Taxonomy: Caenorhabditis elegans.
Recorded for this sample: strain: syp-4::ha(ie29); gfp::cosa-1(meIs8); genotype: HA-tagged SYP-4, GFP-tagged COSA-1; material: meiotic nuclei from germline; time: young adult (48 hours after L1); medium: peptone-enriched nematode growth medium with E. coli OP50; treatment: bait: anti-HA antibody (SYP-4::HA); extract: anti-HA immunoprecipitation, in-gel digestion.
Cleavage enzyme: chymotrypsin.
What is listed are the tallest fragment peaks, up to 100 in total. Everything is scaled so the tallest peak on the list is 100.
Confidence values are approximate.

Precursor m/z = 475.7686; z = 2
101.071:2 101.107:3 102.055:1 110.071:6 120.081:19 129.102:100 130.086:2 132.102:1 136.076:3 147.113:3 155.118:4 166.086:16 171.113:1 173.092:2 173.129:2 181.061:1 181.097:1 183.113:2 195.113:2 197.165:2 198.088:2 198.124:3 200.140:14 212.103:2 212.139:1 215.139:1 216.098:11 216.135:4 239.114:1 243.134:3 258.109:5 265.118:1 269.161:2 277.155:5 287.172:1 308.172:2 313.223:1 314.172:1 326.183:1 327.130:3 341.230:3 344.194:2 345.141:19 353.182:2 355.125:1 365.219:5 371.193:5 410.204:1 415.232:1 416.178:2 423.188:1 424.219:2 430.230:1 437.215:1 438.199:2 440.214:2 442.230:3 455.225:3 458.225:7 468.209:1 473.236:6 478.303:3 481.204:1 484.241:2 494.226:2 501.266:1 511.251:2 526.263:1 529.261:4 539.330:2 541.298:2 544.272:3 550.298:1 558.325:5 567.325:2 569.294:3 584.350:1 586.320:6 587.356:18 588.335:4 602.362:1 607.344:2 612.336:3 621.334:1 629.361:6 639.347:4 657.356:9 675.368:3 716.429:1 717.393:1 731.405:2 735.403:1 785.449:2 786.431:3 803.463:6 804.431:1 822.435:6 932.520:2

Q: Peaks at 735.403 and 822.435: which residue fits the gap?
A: Difference 87.032, in line with serine (S) (residue mass 87.032).

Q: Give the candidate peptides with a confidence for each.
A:
1) KSQELAKF - 0.99

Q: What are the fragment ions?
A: Imm-Q = 101.071 | a1 = 101.107 | Imm-E = 102.055 | Imm-F = 120.081 | y1 = 166.086 | b2-18 = 198.124 | b2 = 216.135 | y2-17 = 277.155 | internal LAK = 313.223 | internal ELA = 314.172 | b3-18 = 326.183 | internal SQE-18 = 327.130 | b3 = 344.194 | internal SQE = 345.141 | internal QEL-18 = 353.182 | y3 = 365.219 | internal QEL = 371.193 | internal QELA = 442.230 | b4-18 = 455.225 | internal SQEL = 458.225 | b4 = 473.236 | y4 = 478.303 | a5 = 558.325 | b5-17 = 569.294 | b5 = 586.320 | y5 = 607.344 | a6 = 629.361 | b6-18 = 639.347 | b6 = 657.356 | y6-18 = 717.393 | y6 = 735.403 | b7 = 785.449 | y7-18 = 804.431 | y7 = 822.435

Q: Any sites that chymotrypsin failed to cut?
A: 1, namely after L5.